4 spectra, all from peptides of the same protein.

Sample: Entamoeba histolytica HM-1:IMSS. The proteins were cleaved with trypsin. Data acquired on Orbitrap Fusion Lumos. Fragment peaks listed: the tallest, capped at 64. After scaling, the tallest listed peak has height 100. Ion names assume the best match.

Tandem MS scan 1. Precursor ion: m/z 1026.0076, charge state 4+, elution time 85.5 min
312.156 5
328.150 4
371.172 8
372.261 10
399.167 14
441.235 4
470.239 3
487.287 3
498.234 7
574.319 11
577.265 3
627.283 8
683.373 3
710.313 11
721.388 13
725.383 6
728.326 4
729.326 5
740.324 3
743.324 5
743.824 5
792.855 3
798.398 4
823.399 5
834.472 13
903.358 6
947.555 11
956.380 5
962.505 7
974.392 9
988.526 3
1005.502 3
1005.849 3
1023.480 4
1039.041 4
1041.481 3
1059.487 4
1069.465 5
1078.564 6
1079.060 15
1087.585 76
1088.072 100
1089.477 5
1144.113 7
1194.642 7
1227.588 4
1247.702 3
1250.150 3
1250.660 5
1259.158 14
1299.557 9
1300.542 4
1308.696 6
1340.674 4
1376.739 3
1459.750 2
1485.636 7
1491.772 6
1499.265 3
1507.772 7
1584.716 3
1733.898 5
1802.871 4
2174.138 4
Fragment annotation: internal-PTE 328.150; y3 372.261; internal-PDW 399.167; internal-ETIP 441.235; y4 487.287; internal-PDWV 498.234; y5 574.319; b6 577.265; internal-PTELNK 683.373; y6 721.388; y19^3 725.383; internal-PDWVET 728.326; b7 740.324; y7 834.472; y8 947.555; b9-H2O 956.380; b9 974.392; y17^2 988.526; b10-CH4SO 1023.480; y18^2 1039.041; b10-H2O 1069.465; y19-H2O^2 1078.564; y19-NH3^2 1079.060; y20^2 1144.113; y21^2 1194.642; y11 1247.702; y22-H2O^2 1250.150; y22-H2O^2+i 1250.660; y22^2 1259.158; b12 1299.557; y23^2 1308.696; y12 1376.739; b13 1485.636; y13 1491.772; y26-NH3^2 1499.265; y26^2 1507.772; b14 1584.716; y15 1733.898; y19 2174.138
Call: AISGTM[Oxidation]YSM[Oxidation]IPDWVETIPTELNKDENSVILFSDKPK (confident, 99%)

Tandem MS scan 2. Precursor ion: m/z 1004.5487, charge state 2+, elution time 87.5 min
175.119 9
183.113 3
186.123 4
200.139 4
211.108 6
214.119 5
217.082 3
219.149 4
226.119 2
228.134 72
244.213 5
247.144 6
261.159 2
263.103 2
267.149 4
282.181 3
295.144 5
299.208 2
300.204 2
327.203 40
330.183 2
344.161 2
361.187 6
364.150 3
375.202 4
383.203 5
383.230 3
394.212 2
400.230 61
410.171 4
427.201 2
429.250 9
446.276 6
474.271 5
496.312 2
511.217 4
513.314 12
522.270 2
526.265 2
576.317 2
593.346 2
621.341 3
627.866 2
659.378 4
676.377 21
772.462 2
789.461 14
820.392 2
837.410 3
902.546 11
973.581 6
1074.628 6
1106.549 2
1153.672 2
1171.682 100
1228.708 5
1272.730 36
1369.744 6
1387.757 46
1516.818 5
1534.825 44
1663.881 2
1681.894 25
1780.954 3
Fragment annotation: y1 175.119; internal-NV-CO 186.123; a2 200.139; b2-NH3 211.108; internal-NV 214.119; internal-DT 217.082; internal-VF-CO 219.149; internal-PQ 226.119; b2 228.134; internal-VF 247.144; internal-FD 263.103; internal-FF-CO 267.149; internal-FF 295.144; a3 299.208; b3 327.203; internal-NVF 361.187; internal-FDT 364.150; y3-NH3 383.203; internal-PTAL 383.230; internal-VFF 394.212; y3 400.230; internal-FFD 410.171; a4 446.276; b4 474.271; internal-PTALI 496.312; internal-FFDT 511.217; y4 513.314; a5 593.346; b5 621.341; y11-H2O^2 627.866; internal-PTALIY 659.378; y5 676.377; y6 789.461; b7-NH3 820.392; b7 837.410; y7 902.546; y8 973.581; y9 1074.628; b10 1106.549; y10-H2O 1153.672; y10 1171.682; y11 1272.730; y12-H2O 1369.744; y12 1387.757; y13-H2O 1516.818; y13 1534.825; y14-H2O 1663.881; y14 1681.894; y15 1780.954
Call: LNVFFDTPTALIYIPQR (confident, 99%)

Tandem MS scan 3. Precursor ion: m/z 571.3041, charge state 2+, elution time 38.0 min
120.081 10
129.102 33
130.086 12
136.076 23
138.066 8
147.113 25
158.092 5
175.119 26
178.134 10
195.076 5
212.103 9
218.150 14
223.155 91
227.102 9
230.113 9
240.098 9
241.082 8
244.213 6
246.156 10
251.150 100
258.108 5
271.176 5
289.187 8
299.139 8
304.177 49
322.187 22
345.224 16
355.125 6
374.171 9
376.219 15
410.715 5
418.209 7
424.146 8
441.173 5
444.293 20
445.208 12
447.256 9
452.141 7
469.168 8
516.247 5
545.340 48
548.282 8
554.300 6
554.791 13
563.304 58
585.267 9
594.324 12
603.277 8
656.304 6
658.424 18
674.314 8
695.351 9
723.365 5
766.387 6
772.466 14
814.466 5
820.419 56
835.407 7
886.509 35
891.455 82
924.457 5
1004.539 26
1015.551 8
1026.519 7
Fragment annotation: imm(F) 120.081; y1-H2O 129.102; y1-NH3 130.086; y1 147.113; internal-ASA-H2O 212.103; y2 218.150; a2 223.155; internal-PE 227.102; internal-ASA 230.113; b2 251.150; y3-H2O 271.176; y3 289.187; b3-H2O 304.177; b3 322.187; internal-PEF 374.171; y4 376.219; y8^2 410.715; b8-H2O^2 418.209; internal-APEF 445.208; y5 447.256; b5 548.282; y6 594.324; internal-PEFASA 603.277; b6 695.351; y7 723.365; b7 766.387; y8 820.419; b8-H2O 835.407; y9 891.455; b9 924.457; y10 1004.539
Call: HLAPEFASAAK (confident, 99%)

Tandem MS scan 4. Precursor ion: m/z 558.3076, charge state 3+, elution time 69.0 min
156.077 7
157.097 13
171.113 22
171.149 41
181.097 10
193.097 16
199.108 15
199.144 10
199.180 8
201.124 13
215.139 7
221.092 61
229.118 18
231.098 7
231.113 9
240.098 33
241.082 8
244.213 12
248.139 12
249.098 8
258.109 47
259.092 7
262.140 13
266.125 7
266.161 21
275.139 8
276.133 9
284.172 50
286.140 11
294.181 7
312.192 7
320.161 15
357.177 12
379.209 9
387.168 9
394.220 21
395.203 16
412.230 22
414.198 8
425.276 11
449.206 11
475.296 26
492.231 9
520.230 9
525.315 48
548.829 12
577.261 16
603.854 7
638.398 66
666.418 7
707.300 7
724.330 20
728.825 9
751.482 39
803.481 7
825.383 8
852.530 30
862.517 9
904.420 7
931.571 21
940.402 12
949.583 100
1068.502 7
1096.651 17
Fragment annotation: internal-GV 157.097; internal-PT-CO 171.113; internal-PT-H2O 181.097; a2 193.097; internal-PT 199.108; internal-VE-CO 201.124; internal-TI 215.139; b2 221.092; internal-VE 229.118; internal-EQ-H2O 240.098; internal-QF-CO 248.139; internal-EQ 258.109; internal-QH 266.125; y2-H2O 266.161; internal-QF 276.133; y2 284.172; internal-GVE 286.140; internal-PTI-H2O 294.181; internal-PTI 312.192; b3 320.161; internal-VEQ 357.177; internal-IQH 379.209; y3-H2O 394.220; y3-NH3 395.203; y3 412.230; internal-GVEQ 414.198; internal-PTIL 425.276; b4 449.206; y8^2 475.296; y4 525.315; y9^2 548.829; b5 577.261; y10-H2O^2 603.854; y5 638.398; internal-PTILIQ 666.418; b6-NH3 707.300; b6 724.330; y6 751.482; y7 852.530; b8-H2O 904.420; y8-H2O 931.571; y8 949.583; y9 1096.651
Call: YGVEQFPTILIQHK (confident, 99%)
Probably co-isolated: VVEEFKDWFTEDK, charge 3, m/z 557.94; its peaks: b2 199.144; y2 262.140; y4 492.231; y6 825.383; y7 940.402; y8 1068.502

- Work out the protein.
  Thioredoxin, putative (EHI_021560, C4M067).

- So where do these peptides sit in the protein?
  HLAPEFASAAK (55-65), AISGTMYSMIPDWVETIPTELNKDENSVILFSDKPK (121-156), YGVEQFPTILIQHK (187-200), LNVFFDTPTALIYIPQR (306-322).

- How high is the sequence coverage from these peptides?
  The peptides cover 78 of the 379 residues, i.e. 21%.